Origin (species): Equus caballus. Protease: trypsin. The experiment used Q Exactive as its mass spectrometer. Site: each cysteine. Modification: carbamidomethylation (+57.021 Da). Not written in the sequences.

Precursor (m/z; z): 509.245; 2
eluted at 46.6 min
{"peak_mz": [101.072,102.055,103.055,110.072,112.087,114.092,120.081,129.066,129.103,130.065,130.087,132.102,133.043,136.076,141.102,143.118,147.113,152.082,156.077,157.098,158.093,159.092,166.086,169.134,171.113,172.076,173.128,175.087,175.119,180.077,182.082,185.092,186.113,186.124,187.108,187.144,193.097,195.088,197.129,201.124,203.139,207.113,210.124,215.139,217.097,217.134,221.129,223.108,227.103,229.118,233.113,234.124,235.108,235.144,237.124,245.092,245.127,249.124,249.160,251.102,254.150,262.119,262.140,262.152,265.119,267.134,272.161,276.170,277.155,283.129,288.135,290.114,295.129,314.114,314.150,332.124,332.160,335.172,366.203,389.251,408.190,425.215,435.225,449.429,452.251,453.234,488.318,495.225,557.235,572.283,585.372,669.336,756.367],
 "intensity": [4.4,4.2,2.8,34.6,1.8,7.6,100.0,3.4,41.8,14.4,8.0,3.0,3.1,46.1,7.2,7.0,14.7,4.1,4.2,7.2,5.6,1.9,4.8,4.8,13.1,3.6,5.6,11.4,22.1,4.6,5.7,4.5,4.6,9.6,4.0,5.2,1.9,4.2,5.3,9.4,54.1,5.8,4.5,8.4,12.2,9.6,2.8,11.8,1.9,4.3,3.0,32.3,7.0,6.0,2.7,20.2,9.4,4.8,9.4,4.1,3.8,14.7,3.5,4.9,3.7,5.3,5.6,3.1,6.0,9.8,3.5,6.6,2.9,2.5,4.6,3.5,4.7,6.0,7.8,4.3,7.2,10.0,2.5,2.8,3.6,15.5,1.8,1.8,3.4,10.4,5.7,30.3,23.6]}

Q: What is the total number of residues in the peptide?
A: 8 amino acid residues.

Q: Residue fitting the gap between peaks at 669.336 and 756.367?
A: Peak-to-peak difference 87.031; matches serine (S), residue mass 87.032.

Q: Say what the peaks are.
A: 175.12 is y1, 262.15 is y2, 425.22 is y3, 572.28 is y4, 669.34 is y5, 335.17 is y5^2+, 756.37 is y6, 262.12 is b2, 158.09 is y1-NH3, 245.13 is y2-NH3, 408.19 is y3-NH3, 245.09 is b2-NH3, 332.12 is b3-NH3, 234.12 is a2, 314.15 is int. FSP-H2O, 332.16 is int. FSP, 495.23 is int. SPFY, 112.09 is imm. R-NH3, 120.08 is imm. F, 136.08 is imm. Y

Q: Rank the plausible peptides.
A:
- NFSPFYSR: high, 99%